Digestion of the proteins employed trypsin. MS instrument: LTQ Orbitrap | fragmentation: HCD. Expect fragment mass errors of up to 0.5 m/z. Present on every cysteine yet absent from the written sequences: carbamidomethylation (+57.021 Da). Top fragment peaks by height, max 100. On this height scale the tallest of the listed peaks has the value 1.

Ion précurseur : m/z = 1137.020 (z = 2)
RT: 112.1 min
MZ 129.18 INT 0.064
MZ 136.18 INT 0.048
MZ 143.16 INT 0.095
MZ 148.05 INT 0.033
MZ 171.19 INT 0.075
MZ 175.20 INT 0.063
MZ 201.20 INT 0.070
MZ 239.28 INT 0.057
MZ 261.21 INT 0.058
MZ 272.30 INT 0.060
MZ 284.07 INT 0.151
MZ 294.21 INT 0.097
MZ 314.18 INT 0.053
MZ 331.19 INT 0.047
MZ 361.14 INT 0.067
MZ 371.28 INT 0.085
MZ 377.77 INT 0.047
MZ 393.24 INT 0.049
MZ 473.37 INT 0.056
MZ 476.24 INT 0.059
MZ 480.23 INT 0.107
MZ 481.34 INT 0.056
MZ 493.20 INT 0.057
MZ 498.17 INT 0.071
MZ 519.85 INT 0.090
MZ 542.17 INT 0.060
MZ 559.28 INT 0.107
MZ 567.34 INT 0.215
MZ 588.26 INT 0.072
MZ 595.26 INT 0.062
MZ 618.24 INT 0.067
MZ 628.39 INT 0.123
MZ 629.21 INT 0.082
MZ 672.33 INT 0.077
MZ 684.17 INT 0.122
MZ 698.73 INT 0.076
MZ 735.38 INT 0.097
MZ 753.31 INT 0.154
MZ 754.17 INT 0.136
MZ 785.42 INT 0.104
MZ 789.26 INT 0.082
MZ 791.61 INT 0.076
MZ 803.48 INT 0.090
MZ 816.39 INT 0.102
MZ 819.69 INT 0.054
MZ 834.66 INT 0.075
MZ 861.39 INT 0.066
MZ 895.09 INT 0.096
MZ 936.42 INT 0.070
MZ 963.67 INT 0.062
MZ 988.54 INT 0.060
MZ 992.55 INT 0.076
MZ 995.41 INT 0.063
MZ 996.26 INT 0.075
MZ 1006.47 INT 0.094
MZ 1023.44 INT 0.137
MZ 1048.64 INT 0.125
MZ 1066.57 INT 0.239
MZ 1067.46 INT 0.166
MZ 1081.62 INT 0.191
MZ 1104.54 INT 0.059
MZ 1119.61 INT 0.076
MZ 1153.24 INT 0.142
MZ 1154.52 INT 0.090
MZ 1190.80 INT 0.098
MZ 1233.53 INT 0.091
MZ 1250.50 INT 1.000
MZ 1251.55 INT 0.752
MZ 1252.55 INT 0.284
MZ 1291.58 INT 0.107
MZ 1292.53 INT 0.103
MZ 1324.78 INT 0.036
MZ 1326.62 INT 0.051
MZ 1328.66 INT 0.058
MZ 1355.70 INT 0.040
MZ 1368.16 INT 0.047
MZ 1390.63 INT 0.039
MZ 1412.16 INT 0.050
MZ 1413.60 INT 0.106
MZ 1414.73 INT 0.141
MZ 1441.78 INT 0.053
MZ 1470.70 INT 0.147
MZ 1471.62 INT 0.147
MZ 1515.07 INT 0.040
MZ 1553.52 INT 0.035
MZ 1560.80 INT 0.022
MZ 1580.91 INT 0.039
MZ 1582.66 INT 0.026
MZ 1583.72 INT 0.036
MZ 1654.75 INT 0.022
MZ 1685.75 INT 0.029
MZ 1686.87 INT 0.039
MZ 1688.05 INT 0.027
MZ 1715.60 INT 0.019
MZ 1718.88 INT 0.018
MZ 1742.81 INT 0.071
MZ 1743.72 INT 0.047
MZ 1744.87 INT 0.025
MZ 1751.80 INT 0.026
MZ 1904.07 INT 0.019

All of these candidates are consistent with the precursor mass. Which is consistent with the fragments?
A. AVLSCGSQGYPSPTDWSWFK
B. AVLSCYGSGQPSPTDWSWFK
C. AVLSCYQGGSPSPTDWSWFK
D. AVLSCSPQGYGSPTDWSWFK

A - AVLSCGSQGYPSPTDWSWFK.

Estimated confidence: 99%
Peak identities: 129.18 y1-H2O, 136.18 imm Y, 143.16 a2, 171.19 b2, 284.07 b3, 294.21 y2, 371.28 b4, 480.23 y3, 567.34 y4, 588.26 b6, 735.38 y5-H2O, 753.31 y5, 785.42 b8-H2O, 803.48 b8, 1006.47 b10-NH3, 1023.44 b10, 1066.57 y8, 1067.46 y8 iso1, 1153.24 y9, 1233.53 y10-NH3, 1250.50 y10, 1251.55 y10 iso1, 1413.60 y11, 1470.70 y12, 1471.62 y12 iso1, 1685.75 y14, 1742.81 y15, 1743.72 y15 iso1